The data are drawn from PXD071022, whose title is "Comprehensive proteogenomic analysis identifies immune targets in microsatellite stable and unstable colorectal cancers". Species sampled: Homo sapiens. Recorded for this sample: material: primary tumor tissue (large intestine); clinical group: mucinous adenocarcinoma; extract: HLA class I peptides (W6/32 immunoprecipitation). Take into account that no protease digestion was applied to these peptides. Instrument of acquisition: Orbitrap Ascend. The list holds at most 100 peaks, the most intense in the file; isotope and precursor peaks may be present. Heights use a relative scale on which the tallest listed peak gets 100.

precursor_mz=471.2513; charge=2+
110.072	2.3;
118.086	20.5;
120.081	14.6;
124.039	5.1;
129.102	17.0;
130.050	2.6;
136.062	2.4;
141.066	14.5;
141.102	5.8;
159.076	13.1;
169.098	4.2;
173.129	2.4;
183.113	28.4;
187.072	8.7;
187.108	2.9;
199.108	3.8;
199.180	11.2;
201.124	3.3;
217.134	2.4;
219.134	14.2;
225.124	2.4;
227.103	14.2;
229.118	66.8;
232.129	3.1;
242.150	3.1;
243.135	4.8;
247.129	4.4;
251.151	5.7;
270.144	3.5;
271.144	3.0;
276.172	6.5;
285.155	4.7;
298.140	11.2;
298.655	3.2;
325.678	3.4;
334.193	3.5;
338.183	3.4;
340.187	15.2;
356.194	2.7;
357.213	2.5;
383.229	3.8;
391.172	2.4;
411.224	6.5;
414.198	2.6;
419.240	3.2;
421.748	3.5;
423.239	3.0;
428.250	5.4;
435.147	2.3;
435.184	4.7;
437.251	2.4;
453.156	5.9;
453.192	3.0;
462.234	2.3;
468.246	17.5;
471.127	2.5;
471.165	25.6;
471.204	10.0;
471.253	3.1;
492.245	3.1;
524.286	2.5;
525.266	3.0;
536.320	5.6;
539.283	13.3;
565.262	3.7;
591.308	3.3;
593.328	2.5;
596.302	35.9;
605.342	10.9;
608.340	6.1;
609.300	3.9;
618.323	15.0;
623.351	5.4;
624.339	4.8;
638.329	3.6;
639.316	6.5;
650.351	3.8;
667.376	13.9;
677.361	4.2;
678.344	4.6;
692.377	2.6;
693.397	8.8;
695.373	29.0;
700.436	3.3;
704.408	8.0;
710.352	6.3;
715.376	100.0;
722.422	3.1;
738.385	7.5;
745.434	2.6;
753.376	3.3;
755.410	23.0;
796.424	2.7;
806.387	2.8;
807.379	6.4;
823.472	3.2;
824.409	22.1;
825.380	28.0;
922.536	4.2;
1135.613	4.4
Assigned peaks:
y1 118.086
a2 141.102
b2 169.098
y2-H2O 229.118
y2 247.129
a3 270.144
internal-QGV 285.155
b3 298.140
internal-PEL 340.187
a4 383.229
b4 411.224
internal-QGVE 414.198
internal-PELQ 468.246
parent++ 471.253
internal-PELQG 525.266
b5 539.283
b6 596.302
internal-PELQGV 624.339
a7 667.376
b7-H2O 677.361
b7-NH3 678.344
b7 695.373
a8 796.424
b8 824.409
Suggested sequence: APELQGVEV (high, 98%)
Modifications: none
Precursor mass error: +1.6 ppm
Bond coverage: 7 of 8
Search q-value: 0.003
Organism: Homo sapiens
Precursor neutral mass: 940.488 Da
Order not shown by the fragments: A1-P2
Further peaks fit a co-eluting peptide: HLSVVSVTV, charge 2, m/z 470.78; its peaks: y2 219.134, b2 251.151, b3 338.183, b4 437.251, b5 536.320, b6 623.351, b7 722.422, b8 823.472